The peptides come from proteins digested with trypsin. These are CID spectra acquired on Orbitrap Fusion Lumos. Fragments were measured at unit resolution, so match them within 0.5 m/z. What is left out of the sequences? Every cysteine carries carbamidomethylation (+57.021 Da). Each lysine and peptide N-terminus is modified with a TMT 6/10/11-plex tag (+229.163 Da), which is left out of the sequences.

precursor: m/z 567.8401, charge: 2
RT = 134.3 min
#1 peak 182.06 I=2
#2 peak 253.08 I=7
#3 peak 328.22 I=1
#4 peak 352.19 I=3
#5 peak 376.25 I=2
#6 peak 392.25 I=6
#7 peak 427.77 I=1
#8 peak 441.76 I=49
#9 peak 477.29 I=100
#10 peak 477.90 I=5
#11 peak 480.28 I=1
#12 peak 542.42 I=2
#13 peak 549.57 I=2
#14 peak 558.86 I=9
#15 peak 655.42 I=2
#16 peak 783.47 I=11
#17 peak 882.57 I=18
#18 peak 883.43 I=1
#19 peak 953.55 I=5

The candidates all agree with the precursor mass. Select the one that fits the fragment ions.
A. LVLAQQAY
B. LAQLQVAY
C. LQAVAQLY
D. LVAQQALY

Answer: B
The b and y ion matches total 4 for A, 9 for B, 3 for C and 2 for D.

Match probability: 99%
Interpreted peaks:
mz,ion
182.06,y1
253.08,y2
352.19,y3
480.28,y4
542.42,b3
655.42,b4
783.47,b5
882.57,b6
953.55,b7
558.86,precursor-H2O++
883.43,b6 isotope